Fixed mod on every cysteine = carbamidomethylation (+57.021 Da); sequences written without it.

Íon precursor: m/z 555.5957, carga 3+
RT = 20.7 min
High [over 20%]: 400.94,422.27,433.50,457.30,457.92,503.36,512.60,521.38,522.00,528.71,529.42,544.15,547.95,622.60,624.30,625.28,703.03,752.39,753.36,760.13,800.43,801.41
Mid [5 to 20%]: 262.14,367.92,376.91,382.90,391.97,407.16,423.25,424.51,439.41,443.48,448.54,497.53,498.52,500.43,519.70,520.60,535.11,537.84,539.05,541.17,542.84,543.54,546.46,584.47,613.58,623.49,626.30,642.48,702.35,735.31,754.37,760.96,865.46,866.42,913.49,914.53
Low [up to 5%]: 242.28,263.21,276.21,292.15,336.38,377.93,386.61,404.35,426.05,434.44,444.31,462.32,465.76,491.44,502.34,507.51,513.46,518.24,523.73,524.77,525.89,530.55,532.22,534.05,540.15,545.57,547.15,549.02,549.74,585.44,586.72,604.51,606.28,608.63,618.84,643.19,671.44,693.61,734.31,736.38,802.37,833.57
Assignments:
262.14	y2 +DK
422.27	y3 +C
624.30	y5 +AM
752.39	y6 +Q
376.91	y6^2
865.46	y7 +I
433.50	y7^2
584.47	b6
671.44	b7 +S
800.43	b8 +E
400.94	b8^2
913.49	b9 +I
457.30	b9^2
521.38	b10^2 +Q
622.60	b12^2 +AM
702.35	b13^2 +C
760.13	b14^2 +D
735.31	y6-NH3
391.97	b8-H2O^2
547.95	b11-H2O^2
423.25	y3 iso1
585.44	b6 iso1
625.28	y5 iso1
736.38	y6-NH3 iso1
753.36	y6 iso1
801.41	b8 iso1
866.42	y7 iso1
914.53	b9 iso1
Top candidate: TRAPASSEIQAMCDK
Probability: 0.99
Modifications: only the fixed ones
Formula: C66H113N21O25S2
Theoretical neutral mass: 1663.7658 Da
Mass error: -0.3 ppm
Intensity explained: 56%
Bond coverage: 8 of 14
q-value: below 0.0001
Measured neutral mass: 1663.765 Da
Order taken from the database: T1-S6, A11-M12

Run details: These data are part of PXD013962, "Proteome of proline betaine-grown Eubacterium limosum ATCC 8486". organism=Eubacterium limosum. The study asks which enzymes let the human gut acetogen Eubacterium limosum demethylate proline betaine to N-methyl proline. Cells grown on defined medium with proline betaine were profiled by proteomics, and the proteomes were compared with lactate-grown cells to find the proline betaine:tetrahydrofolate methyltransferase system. Digestion protease: trypsin. These spectra were measured on Orbitrap Fusion. Fragment m/z values are accurate only to about 0.5.